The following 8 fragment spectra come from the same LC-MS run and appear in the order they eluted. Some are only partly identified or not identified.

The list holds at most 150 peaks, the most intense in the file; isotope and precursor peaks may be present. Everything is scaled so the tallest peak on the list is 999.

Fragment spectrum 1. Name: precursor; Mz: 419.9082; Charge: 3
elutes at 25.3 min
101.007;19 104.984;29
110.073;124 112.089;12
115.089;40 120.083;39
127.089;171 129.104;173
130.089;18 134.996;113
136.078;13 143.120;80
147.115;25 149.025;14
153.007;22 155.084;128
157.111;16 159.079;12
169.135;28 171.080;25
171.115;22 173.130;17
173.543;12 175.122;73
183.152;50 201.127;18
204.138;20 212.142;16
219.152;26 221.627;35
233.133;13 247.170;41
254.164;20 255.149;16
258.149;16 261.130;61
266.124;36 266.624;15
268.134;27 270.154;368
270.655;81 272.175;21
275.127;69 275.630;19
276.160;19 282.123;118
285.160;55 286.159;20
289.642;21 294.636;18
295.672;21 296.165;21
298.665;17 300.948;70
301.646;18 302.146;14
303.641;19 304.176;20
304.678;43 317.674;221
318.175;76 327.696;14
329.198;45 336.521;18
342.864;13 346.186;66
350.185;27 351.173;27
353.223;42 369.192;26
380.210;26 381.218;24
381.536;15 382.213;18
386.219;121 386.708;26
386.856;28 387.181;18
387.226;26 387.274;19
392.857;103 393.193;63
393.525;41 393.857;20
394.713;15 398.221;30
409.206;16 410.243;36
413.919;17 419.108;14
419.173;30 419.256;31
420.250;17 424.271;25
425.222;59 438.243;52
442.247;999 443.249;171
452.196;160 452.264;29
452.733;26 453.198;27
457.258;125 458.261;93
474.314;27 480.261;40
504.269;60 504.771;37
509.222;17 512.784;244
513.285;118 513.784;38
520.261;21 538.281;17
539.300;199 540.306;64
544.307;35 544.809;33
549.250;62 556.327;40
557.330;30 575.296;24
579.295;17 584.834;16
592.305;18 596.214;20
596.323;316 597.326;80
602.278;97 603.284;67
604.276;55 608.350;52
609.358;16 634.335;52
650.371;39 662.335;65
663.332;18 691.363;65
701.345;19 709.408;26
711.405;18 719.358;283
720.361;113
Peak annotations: 147.115 -> y1+ +K, 204.138 -> y2+ +G, 608.350 -> y5+ +P[Oxidation]YK, 304.678 -> y5++, 544.307 -> y9++, 171.115 -> b2+ +AV, 424.271 -> b4+ +RP, 650.371 -> b6+ +PE, 382.213 -> b7++ +P[Oxidation], 129.104 -> y1-H2O+, 130.089 -> y1-NH3+, 296.165 -> y5-NH3++, 409.206 -> y7-NH3++, 457.258 -> y8-H2O++, 584.834 -> y10-H2O++, 143.120 -> a2+, 112.089 -> imm(R-NH3), 136.078 -> imm(Y), 544.809 -> y9++ isotope, 609.358 -> y5+ isotope
Best hit: AVRPPEP[Oxidation]YKGK
Confidence: uncertain
Could also be: n/a
Observed mass: 1256.703 Da

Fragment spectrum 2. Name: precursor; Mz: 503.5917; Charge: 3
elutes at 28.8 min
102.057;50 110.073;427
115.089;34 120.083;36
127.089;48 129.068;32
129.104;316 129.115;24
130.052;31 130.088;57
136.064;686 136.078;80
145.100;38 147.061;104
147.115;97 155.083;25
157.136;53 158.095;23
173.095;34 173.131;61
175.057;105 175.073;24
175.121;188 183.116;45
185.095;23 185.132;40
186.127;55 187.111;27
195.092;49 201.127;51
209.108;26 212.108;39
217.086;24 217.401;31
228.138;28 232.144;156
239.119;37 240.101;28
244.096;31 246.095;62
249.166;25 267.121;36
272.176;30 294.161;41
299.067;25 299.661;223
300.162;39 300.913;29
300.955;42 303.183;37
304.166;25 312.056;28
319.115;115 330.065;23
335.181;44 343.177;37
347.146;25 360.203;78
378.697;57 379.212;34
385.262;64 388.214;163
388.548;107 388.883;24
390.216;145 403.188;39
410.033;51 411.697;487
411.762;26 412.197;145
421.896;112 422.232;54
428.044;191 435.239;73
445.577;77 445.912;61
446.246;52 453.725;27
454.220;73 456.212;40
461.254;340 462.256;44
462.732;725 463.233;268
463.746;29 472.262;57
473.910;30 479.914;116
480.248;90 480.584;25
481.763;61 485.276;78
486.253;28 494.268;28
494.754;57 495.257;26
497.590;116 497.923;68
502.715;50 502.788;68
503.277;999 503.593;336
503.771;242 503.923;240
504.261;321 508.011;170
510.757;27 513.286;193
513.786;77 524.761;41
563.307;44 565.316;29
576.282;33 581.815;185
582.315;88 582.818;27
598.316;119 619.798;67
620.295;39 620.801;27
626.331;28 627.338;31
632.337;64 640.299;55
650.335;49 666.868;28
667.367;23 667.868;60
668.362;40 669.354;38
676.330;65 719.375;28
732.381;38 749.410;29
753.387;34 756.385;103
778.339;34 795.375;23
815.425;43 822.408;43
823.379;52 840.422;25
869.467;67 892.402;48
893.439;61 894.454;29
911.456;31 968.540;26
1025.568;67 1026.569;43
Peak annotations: 175.121 -> y1+ +R, 303.183 -> y2+ +Q, 390.216 -> y3+ +S, 461.254 -> y4+ +A, 598.316 -> y5+ +H, 299.661 -> y5++, 669.354 -> y6+ +A, 335.181 -> y6++, 756.385 -> y7+ +S, 378.697 -> y7++, 869.467 -> y8+ +L, 435.239 -> y8++, 968.540 -> y9+ +V, 1025.568 -> y10+ +G, 513.286 -> y10++, 581.815 -> y11++ +H, 632.337 -> y12++ +T, 421.896 -> y12+++, 667.868 -> y13++ +A, 445.577 -> y13+++, 719.375 -> y14++ +C, 479.914 -> y14+++, 175.057 -> b2+ +AC, 246.095 -> b3+ +A, 347.146 -> b4+ +T, 640.299 -> b7+ +HGV, 753.387 -> b8+ +L, 840.422 -> b9+ +S, 911.456 -> b10+ +A, 524.761 -> b11++ +H, 158.095 -> y1-NH3+, 822.408 -> b9-H2O+, 893.439 -> b10-H2O+, 147.061 -> a2+, 497.590 -> parent-H2O+++, 503.593 -> parent+++, 294.161 -> internal HGV, 110.073 -> imm(H), 129.115 -> imm(R), 300.162 -> y5++ isotope, 422.232 -> y12+++ isotope, 445.912 -> y13+++ isotope, 446.246 -> y13+++ 2nd isotope, 462.256 -> y4+ isotope, 480.248 -> y14+++ isotope, 480.584 -> y14+++ 2nd isotope, 497.923 -> parent-H2O+++ isotope, 503.923 -> parent+++ isotope, 504.261 -> parent+++ 2nd isotope, 513.786 -> y10++ isotope, 582.315 -> y11++ isotope, 582.818 -> y11++ 2nd isotope, 1026.569 -> y10+ isotope
Best hit: ACATHGVLSAHASQR
Confidence: secure
Could also be: n/a
Mods: none
Error: +14.5 ppm
Matched intensity: 39%
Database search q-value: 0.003
Protein match: Putative ribose-phosphate pyrophosphokinase (prs, A0A2X0S8N4)
Observed mass: 1507.753 Da

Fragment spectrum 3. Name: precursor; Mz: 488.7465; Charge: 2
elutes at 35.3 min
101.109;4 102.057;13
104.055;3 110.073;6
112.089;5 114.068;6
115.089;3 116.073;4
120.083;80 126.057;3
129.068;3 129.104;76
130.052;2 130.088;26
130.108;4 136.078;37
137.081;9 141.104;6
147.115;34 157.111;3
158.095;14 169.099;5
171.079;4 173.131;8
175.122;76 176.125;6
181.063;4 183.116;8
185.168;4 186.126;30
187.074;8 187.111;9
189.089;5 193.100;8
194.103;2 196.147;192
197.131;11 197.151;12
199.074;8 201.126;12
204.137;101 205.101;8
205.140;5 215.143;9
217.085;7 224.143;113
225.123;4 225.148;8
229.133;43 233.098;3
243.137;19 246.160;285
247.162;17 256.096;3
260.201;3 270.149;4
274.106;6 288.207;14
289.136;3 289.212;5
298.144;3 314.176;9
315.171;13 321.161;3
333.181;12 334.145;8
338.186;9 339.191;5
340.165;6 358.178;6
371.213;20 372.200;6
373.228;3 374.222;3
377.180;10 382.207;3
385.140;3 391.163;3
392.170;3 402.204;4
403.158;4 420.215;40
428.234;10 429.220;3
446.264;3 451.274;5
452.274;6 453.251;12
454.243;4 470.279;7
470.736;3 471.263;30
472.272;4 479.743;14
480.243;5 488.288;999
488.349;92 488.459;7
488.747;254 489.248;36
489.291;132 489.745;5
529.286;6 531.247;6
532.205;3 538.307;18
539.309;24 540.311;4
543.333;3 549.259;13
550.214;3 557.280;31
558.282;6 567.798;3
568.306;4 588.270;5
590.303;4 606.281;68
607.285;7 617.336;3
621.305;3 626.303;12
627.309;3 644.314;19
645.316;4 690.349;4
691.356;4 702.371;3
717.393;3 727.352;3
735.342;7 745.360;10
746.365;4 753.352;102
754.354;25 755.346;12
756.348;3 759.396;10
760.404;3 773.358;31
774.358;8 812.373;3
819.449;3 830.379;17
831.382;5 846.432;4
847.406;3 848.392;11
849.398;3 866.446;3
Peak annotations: no assignments
Best hit: no confident match
Observed mass: 975.478 Da

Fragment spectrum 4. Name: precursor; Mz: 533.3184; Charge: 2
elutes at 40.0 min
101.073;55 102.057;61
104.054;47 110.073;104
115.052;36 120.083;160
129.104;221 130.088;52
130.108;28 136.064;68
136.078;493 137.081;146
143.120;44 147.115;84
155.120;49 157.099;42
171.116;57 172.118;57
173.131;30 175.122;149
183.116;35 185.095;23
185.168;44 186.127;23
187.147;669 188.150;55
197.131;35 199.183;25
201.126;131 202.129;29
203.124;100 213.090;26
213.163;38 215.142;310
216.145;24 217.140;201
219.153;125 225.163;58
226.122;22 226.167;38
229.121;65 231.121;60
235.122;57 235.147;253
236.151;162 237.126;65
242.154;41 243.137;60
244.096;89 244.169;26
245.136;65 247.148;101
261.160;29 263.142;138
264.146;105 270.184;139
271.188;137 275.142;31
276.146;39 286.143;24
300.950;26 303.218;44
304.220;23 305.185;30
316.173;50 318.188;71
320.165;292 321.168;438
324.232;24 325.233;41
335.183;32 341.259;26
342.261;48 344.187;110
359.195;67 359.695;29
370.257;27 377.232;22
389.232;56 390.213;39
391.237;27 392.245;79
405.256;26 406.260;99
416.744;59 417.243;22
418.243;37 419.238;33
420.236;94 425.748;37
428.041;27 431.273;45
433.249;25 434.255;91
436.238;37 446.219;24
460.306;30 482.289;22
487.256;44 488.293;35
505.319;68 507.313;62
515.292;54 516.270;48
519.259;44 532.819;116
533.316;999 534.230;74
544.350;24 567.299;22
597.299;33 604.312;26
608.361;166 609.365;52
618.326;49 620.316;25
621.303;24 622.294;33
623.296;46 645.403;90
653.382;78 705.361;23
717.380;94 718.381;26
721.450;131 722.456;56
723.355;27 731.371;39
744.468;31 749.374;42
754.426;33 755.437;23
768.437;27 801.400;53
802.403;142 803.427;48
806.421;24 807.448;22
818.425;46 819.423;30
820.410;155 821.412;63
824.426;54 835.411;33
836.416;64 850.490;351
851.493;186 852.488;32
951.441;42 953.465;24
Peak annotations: 175.122 -> y1+ +R, 303.218 -> y2+ +K, 507.313 -> y4+ +GF, 608.361 -> y5+ +T, 721.450 -> y6+ +I, 850.490 -> y7+ +E, 425.748 -> y7++, 482.289 -> y8++ +I, 215.142 -> b2+ +TI, 344.187 -> b3+ +E, 416.744 -> y7-H2O++, 197.131 -> b2-H2O+, 187.147 -> a2+, 532.819 -> parent++, 419.238 -> internal ITGF, 102.057 -> imm(E), 120.083 -> imm(F), 188.150 -> a2+ isotope, 216.145 -> b2+ isotope, 417.243 -> y7-H2O++ isotope, 533.316 -> parent++ isotope, 609.365 -> y5+ isotope, 722.456 -> y6+ isotope, 851.493 -> y7+ isotope
Best hit: TIEITGFKR as its M+1 isotope
Confidence: secure
Could also be: n/a
Mods: none
Matched intensity: 32%
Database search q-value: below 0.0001
Protein match: UDP-N-acetylglucosamine--N-acetylmuramyl-(pentapeptide) pyrophosphoryl-undecaprenol N-acetylglucosamine transferase (murG, A0A1D2JR26)
Observed mass: 1064.622 Da (M+1 peak)

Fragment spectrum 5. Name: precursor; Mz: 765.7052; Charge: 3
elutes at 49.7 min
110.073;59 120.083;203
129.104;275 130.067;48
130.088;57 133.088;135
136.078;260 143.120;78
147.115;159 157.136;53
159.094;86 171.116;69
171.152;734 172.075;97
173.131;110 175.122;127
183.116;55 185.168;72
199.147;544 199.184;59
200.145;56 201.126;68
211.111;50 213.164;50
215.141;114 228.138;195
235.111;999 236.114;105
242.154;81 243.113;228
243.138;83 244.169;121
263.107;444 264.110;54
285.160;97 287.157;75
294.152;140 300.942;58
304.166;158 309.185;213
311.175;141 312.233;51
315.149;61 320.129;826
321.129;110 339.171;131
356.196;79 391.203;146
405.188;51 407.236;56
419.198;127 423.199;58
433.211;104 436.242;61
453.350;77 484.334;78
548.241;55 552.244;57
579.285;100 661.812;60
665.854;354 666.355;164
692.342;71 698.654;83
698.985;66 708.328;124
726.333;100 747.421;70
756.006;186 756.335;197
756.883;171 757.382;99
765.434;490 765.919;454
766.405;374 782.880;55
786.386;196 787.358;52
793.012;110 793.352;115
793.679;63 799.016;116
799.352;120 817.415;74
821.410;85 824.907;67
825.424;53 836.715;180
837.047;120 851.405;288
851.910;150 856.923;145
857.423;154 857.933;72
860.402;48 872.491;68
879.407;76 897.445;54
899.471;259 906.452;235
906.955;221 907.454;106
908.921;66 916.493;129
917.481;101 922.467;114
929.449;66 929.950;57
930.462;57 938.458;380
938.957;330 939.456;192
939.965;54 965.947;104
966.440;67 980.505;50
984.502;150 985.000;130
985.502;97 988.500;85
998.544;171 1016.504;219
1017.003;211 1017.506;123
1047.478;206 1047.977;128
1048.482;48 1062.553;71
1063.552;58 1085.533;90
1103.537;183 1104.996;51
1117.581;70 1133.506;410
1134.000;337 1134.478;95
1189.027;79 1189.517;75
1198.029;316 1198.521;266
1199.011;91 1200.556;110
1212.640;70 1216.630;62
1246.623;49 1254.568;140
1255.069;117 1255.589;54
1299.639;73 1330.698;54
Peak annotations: 147.115 -> y1+ +K, 294.152 -> y2+ +M[Oxidation], 423.199 -> y3+ +E, 552.244 -> y4+ +E, 980.505 -> y8+, 1117.581 -> y9+ +H, 1246.623 -> y10+ +E, 692.342 -> y11++ +H, 856.923 -> y14++ +SEL, 938.458 -> y15++ +Y, 1016.504 -> y17++ +GV, 263.107 -> b2+ +DF, 320.129 -> b3+ +G, 419.198 -> b4+ +V, 708.328 -> b12++, 129.104 -> y1-H2O+, 130.088 -> y1-NH3+, 405.188 -> y3-H2O+, 906.452 -> y15-CH4SO++, 929.449 -> y15-H2O++, 984.502 -> y17-CH4SO++, 235.111 -> a2+, 391.203 -> a4+, 110.073 -> imm(H), 120.083 -> imm(F), 136.078 -> imm(Y), 236.114 -> a2+ isotope, 264.110 -> b2+ isotope, 321.129 -> b3+ isotope, 857.423 -> y14++ isotope, 857.933 -> y14++ 2nd isotope, 906.955 -> y15-CH4SO++ isotope, 907.454 -> y15-CH4SO++ 2nd isotope, 929.950 -> y15-H2O++ isotope, 938.957 -> y15++ isotope, 939.456 -> y15++ 2nd isotope, 939.965 -> y15++ 3rd isotope, 985.000 -> y17-CH4SO++ isotope, 985.502 -> y17-CH4SO++ 2nd isotope, 1017.003 -> y17++ isotope, 1017.506 -> y17++ 2nd isotope
Best hit: DFGVYSELHEHTITLEEM[Oxidation]K as its M+1 isotope
Confidence: secure
Could also be: n/a
Mods: oxidation on M18
Matched intensity: 34%
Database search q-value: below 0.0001
Protein match: GMP synthase [glutamine-hydrolyzing] (guaA, A0A1D2LS55)
Observed mass: 2294.094 Da (M+1 peak)

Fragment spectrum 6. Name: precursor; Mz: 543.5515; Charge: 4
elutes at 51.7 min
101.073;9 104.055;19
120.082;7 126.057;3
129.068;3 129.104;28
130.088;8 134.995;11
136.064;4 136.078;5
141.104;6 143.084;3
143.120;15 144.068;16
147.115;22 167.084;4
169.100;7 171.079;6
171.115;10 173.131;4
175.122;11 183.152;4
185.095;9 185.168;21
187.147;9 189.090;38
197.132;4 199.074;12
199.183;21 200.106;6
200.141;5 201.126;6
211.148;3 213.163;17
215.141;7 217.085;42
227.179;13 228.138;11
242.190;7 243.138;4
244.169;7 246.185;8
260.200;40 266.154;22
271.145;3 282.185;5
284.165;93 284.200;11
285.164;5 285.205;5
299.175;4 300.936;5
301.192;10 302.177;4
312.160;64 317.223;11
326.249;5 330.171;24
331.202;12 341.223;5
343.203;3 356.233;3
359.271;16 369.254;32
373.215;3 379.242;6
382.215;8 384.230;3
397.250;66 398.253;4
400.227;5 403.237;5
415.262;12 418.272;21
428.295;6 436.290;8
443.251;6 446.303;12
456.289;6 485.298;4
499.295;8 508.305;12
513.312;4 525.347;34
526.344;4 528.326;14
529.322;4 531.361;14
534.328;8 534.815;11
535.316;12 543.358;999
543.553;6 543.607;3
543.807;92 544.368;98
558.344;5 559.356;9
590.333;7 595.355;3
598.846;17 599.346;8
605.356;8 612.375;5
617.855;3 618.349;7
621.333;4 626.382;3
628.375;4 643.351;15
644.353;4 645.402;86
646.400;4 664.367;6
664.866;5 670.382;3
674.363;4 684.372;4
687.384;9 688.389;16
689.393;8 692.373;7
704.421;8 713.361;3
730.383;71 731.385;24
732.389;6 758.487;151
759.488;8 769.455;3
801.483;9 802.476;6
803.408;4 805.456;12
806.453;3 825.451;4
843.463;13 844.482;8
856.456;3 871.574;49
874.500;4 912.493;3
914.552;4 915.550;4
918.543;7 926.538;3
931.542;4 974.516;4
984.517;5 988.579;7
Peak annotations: 147.115 -> y1+ +K, 244.169 -> y2+ +P, 301.192 -> y3+ +G, 528.326 -> y5+ +IN, 643.351 -> y6+ +D, 730.383 -> y7+ +S, 843.463 -> y8+ +L, 974.516 -> y9+ +M, 213.163 -> b2+ +VL, 456.289 -> b4+ +KD, 926.538 -> b8+, 499.295 -> b9++ +A, 534.815 -> b10++ +A, 598.846 -> b11++ +Q, 664.367 -> b12++ +M, 443.251 -> b12+++, 129.104 -> y1-H2O+, 130.088 -> y1-NH3+, 284.165 -> y3-NH3+, 713.361 -> y7-NH3+, 590.333 -> b11-NH3++, 185.168 -> a2+, 428.295 -> a4+, 271.145 -> internal AAQ, 299.175 -> internal NIA, 356.233 -> internal KNI, 382.215 -> internal INGP, 384.230 -> internal IAAQ, 101.073 -> imm(Q), 104.055 -> imm(M), 535.316 -> b10++ isotope, 599.346 -> b11++ isotope, 644.353 -> y6+ isotope, 664.866 -> b12++ isotope, 731.385 -> y7+ isotope, 732.389 -> y7+ 2nd isotope
Best hit: VLKDDKNIAAQMLSDINGPK as its M+1 isotope
Confidence: secure
Could also be: n/a
Mods: none
Matched intensity: 17%
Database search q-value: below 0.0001
Protein match: Uncharacterized protein (CNY62_00430, A0A1D2L5Z1)
Observed mass: 2170.177 Da (M+1 peak)

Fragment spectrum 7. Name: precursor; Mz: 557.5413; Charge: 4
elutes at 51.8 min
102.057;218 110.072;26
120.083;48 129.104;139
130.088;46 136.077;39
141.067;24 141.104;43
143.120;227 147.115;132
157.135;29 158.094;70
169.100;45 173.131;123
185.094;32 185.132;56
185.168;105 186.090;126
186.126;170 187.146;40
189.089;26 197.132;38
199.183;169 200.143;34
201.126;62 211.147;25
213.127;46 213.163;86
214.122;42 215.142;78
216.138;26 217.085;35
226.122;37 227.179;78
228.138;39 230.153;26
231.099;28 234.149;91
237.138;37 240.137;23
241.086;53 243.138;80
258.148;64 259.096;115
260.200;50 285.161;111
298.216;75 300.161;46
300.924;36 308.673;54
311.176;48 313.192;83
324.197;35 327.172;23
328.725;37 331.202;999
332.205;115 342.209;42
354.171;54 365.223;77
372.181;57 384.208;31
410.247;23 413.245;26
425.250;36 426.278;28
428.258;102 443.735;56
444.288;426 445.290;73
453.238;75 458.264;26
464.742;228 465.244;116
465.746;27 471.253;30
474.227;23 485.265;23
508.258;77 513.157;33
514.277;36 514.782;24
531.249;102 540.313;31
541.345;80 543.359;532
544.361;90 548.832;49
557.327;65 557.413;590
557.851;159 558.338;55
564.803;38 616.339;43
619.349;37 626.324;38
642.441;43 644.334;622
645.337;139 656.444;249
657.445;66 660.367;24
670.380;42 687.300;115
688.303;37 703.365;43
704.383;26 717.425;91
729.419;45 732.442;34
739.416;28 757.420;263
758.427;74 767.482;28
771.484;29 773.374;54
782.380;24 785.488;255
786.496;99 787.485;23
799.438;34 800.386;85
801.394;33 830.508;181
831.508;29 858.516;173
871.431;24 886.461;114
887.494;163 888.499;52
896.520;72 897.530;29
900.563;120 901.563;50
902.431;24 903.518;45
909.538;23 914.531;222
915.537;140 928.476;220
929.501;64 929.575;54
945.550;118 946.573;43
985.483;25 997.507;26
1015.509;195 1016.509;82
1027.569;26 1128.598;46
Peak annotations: 147.115 -> y1+ +K, 703.365 -> y5+, 928.476 -> y7+ +PQ, 464.742 -> y7++, 514.277 -> y8++ +V, 1128.598 -> y9+ +T, 564.803 -> y9++, 237.138 -> b2+ +VH, 384.208 -> b3+ +F, 687.300 -> b6+ +MDG, 800.386 -> b7+ +L, 871.431 -> b8+ +A, 129.104 -> y1-H2O+, 130.088 -> y1-NH3+, 782.380 -> b7-H2O+, 110.072 -> imm(H), 120.083 -> imm(F), 136.077 -> imm(Y), 465.244 -> y7++ isotope, 465.746 -> y7++ 2nd isotope, 514.782 -> y8++ isotope, 688.303 -> b6+ isotope, 801.394 -> b7+ isotope
Best hit: VHFMDGLANLTVPQYQQHK as its M+1 isotope
Confidence: favoured
Could also be: VHFMDGLAN[Deamidated]LTVPQYQQHK (outside chance)
A deamidated peptide is hard to tell from a heavier isotope of the unmodified one.
Protein match: Hydroxyethylthiazole kinase (thiM, A0A2X0QLP2)
Observed mass: 2226.136 Da (M+1 peak)

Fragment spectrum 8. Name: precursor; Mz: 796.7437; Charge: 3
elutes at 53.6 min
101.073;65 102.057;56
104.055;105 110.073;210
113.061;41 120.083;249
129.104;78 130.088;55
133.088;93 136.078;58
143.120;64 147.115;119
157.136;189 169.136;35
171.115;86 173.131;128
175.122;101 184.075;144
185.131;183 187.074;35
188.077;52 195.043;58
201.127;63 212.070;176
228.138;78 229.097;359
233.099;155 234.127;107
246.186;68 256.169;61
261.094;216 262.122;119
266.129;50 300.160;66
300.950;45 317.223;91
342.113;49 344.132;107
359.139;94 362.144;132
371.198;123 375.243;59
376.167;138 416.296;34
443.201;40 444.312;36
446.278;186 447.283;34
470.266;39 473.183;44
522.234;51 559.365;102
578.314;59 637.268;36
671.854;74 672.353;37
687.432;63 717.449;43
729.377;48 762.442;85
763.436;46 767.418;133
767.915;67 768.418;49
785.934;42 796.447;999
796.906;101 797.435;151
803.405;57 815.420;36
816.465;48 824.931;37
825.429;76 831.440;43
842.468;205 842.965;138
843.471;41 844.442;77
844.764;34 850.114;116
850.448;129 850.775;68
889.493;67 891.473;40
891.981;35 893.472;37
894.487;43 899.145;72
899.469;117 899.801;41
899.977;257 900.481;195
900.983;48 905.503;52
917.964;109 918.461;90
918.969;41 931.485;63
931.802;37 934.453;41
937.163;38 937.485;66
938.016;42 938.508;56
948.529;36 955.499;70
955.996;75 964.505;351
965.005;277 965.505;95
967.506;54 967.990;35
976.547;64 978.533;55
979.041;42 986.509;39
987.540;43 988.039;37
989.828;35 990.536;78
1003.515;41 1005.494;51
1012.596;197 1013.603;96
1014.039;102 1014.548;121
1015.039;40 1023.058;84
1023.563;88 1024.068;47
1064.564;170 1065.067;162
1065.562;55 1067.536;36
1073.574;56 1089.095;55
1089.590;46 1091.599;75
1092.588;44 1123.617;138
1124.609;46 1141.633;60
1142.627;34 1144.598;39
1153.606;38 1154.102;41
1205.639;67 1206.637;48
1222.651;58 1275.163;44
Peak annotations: 175.122 -> y1+ +R, 444.312 -> y3+ +RI, 842.468 -> y14++, 899.977 -> y15++ +N[Deamidated], 964.505 -> y16++ +E, 1014.039 -> y17++ +V, 1064.564 -> y18++ +T, 261.094 -> b2+ +ME, 362.144 -> b3+ +T, 891.473 -> y15-NH3++, 955.499 -> y16-H2O++, 344.132 -> b3-H2O+, 443.201 -> b4-H2O+, 233.099 -> a2+, 102.057 -> imm(E), 104.055 -> imm(M), 842.965 -> y14++ isotope, 843.471 -> y14++ 2nd isotope, 891.981 -> y15-NH3++ isotope, 900.481 -> y15++ isotope, 900.983 -> y15++ 2nd isotope, 955.996 -> y16-H2O++ isotope, 965.005 -> y16++ isotope, 965.505 -> y16++ 2nd isotope, 1014.548 -> y17++ isotope, 1065.067 -> y18++ isotope, 1065.562 -> y18++ 2nd isotope
Best hit: METVEN[Deamidated]NINILVVDDEDRIR
Confidence: favoured
Could also be: METVENNIN[Deamidated]ILVVDDEDRIR (outside chance)
The fragments leave the site open.
Protein match: Two-component response regulator (resD, A0A2X0RMS0)
Observed mass: 2387.209 Da

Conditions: Conditions of this sample: material: bacterial cells; medium: meat simulation medium; time: exponential growth phase. Digested with trypsin. Note that the data were acquired on Q Exactive HF-X with HCD fragmentation.